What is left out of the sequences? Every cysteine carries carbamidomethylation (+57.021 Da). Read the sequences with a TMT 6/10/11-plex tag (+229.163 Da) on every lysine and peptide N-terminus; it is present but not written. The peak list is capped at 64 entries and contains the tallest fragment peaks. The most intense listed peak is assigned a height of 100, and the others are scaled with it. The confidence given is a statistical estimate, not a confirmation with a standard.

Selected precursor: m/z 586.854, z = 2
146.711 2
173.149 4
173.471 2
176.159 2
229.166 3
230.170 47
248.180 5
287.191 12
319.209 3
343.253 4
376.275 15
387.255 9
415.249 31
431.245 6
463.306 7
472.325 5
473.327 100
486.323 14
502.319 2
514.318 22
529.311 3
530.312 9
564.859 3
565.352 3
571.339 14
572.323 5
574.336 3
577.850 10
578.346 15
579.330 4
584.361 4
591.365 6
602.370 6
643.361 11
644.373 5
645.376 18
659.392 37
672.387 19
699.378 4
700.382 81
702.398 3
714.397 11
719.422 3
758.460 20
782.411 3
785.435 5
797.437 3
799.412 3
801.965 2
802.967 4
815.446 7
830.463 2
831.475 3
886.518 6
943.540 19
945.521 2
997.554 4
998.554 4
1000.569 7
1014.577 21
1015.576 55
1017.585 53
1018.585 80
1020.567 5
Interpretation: GQVGEPK (confidence 99%)
Explained intensity: 53%
Bond coverage: 6 of 6
Species: Chaetomium thermophilum
Labelled peaks:
- 230.17: cleaved tag
- 287.19: b1
- 376.28: y1
- 387.26: a2
- 415.25: b2
- 473.33: y2
- 486.32: a3
- 514.32: b3
- 571.34: b4
- 577.85: prec-H2O^2
- 578.35: prec-NH3^2
- 584.36: y3-H2O
- 602.37: y3
- 659.39: y4
- 672.39: a5
- 700.38: b5
- 758.46: y5
- 797.44: b6
- 886.52: y6

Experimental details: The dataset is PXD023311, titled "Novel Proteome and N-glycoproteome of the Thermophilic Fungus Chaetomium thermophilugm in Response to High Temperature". Sampled organism(s): Thermochaetoides thermophila. Conditions of this sample: strain: CGMCC 3.17990; material: mycelium; medium: CCM medium; time: 3 days growth; temperature: 30, 50 and 55 °C mixed in one TMT set; fraction: 14. The digest was prepared with trypsin. Instrument: Q Exactive Plus; fragmentation: HCD.